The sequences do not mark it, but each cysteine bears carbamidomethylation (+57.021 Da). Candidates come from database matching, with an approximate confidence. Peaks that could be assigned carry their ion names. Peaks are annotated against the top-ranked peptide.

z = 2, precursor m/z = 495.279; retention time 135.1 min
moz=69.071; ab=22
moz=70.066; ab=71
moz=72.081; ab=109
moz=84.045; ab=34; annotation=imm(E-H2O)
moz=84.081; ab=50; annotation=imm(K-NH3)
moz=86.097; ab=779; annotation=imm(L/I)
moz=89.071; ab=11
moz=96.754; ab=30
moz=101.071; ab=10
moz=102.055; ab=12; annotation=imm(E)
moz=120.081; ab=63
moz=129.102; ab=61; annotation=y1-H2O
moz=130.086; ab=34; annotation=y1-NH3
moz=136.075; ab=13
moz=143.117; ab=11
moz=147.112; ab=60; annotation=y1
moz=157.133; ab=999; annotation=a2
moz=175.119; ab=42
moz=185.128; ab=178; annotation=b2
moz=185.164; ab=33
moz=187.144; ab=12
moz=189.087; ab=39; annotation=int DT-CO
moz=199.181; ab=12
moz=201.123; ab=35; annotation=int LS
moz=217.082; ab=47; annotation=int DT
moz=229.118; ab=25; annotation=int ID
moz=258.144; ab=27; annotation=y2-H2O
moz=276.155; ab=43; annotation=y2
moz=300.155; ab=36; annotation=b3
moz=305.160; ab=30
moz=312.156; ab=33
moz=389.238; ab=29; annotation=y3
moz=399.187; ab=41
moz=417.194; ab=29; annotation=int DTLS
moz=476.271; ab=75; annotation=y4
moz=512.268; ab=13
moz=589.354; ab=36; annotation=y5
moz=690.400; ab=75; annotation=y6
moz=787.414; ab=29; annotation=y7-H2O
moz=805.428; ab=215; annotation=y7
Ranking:
1. AIDTLSLEK - 99%
Modified residues: none; Calculated mass: 988.5441 Da; Matched intensity: 84%; Bonds covered: 7 of 8; Neutral mass: 988.543 Da; Residues whose order the peaks leave open: A1-I2

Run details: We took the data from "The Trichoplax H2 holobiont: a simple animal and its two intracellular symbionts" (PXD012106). Sample: Trichoplax sp. H2. Recorded for this sample: material: whole animals. Peptides were produced with trypsin as the protease. Instrument used: Q Exactive. Fragmentation used: HCD.